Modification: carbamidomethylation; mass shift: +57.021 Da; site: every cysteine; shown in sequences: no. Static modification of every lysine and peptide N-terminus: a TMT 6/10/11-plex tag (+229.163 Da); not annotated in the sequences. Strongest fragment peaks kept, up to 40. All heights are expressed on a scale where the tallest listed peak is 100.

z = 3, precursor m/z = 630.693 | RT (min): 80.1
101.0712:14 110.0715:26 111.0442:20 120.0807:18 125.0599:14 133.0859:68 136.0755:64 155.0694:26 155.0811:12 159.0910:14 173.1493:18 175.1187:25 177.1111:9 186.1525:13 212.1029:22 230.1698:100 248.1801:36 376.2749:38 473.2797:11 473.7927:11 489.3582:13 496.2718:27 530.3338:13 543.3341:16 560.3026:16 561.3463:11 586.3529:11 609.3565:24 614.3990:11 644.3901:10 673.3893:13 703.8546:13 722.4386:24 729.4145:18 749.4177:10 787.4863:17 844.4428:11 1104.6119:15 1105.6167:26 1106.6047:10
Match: HELLPNLN[Deamidated]DLVAVGR
Match confidence: high
Monoisotopic mass: 1889.0574 Da
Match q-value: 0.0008
Protein: Paraoxonase (PON1, Q2KIW1)
Residues: 161-175
Organism: Bos taurus
Precursor neutral mass: 1889.057 Da
Stretches of unproven order: H1-E2, P5-L7, L10-G14
Peak identities: 175.1187 y1+ +R, 614.3990 y6+, 729.4145 y7+ +D, 844.4428 y8+ +N[Deamidated], 496.2718 b2+ +HE, 609.3565 b3+ +L, 722.4386 b4+ +L, 110.0715 imm H, 230.1698 tag ion

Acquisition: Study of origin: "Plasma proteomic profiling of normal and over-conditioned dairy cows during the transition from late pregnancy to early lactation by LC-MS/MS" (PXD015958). Organism of origin: Bos taurus. The study asks how the plasma proteome of dairy cows changes during the transition from late pregnancy to early lactation, and whether it differs between over-conditioned (high body condition score) and normal cows. Plasma from 5 cows per group at days -49, +7 and +21 relative to calving was measured by TMT 10plex quantitative proteomics, with a pooled internal standard in each plex. Conditions of this sample: strain: Holstein; material: blood plasma. The protein sample was treated with trypsin for digestion. Instrument used: Q Exactive Plus.